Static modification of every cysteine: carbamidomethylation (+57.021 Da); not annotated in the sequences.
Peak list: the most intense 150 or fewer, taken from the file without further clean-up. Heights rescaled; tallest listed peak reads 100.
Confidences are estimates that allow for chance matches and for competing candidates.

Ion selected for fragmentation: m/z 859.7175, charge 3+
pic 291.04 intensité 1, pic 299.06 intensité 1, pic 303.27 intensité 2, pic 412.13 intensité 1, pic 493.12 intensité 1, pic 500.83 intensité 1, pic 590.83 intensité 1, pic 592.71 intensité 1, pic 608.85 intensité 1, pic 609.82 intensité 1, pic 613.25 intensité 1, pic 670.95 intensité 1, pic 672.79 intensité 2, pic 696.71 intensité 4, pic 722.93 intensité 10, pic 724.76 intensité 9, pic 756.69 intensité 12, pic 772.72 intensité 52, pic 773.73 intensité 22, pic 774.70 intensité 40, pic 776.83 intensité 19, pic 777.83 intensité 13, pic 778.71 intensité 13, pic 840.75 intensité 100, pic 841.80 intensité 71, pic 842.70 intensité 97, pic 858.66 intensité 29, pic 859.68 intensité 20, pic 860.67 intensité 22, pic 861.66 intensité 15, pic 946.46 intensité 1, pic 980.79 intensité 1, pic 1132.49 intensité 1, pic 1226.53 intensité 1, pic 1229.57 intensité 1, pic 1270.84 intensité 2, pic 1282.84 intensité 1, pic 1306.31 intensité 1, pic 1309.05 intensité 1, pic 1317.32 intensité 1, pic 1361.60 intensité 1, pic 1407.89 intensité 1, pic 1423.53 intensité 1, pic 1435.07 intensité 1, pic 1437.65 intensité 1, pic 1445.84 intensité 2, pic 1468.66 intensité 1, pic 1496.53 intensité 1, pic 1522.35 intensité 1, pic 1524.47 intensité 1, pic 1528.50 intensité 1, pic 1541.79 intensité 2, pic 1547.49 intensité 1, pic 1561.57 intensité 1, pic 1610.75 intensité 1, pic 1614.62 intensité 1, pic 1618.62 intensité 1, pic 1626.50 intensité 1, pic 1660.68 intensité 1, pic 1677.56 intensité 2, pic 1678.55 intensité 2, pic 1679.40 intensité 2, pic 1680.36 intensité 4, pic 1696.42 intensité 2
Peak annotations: 724.76 (y11^2+) | 756.69 (y18^3+) | 842.70 (b14^2+)
Peptide: VPNGLKTMCECM[Oxidation]SCYLREQGK
Confidence in the match: 35%
Other candidates: VPNGLKTM[Oxidation]CECMSCYLREQGK (25%)
Observed mass: 2576.131 Da

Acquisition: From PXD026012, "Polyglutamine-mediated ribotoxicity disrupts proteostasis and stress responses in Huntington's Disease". The study's record names Homo sapiens and Mus musculus. Conditions of this sample: method: CID, ion trap MS/MS peak list (MaxQuant). The protein sample was treated with trypsin for digestion. Fragment masses are of low resolution, good to about 0.5 m/z.